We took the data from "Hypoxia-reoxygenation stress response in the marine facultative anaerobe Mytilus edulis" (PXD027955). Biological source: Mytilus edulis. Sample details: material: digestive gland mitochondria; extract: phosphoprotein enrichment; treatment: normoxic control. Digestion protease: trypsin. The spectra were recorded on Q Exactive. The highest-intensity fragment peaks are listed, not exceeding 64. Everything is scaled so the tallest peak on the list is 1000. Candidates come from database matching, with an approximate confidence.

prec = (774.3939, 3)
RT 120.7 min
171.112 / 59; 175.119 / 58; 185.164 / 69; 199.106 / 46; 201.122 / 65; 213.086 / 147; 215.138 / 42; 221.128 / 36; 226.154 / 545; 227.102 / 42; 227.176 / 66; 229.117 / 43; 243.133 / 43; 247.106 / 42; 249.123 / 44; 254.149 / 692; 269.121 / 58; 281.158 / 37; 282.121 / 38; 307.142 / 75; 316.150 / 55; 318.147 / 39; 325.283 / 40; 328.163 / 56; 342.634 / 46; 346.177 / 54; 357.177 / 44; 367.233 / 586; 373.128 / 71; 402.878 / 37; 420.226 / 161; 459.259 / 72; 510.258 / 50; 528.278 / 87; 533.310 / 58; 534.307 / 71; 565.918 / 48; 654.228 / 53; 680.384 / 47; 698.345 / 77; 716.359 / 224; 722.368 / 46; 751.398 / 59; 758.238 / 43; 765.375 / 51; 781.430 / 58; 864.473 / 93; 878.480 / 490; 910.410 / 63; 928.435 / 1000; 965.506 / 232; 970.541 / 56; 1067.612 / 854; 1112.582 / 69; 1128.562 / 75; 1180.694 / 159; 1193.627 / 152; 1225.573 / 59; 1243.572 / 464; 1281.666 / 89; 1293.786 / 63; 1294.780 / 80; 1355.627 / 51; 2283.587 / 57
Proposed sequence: ERIETSPDISDLSPTFILC(+57.02)K [confident, 99%]
Modified residues: carbamidomethylation on C19; Chemical formula: C101H165N25O35S; Precursor mass error: -0.9 ppm; Bond coverage: 12 of 19; Protein's organism: Mytilus edulis; Measured neutral mass: 2320.160 Da
Fragment matches:
- b2-NH3, 269.121
- y2, 307.142
- int(DIS), 316.150
- int(PTF-H2O), 328.163
- int(PTF), 346.177
- y3, 420.226
- int(PTFI), 459.259
- b4-H2O, 510.258
- b4, 528.278
- y4, 533.310
- y5, 680.384
- b6-H2O, 698.345
- b6, 716.359
- y6, 781.430
- y7, 878.480
- b8-H2O, 910.410
- b8, 928.435
- y8, 965.506
- b10, 1128.562
- y10, 1193.627
- b11-H2O, 1225.573
- b11, 1243.572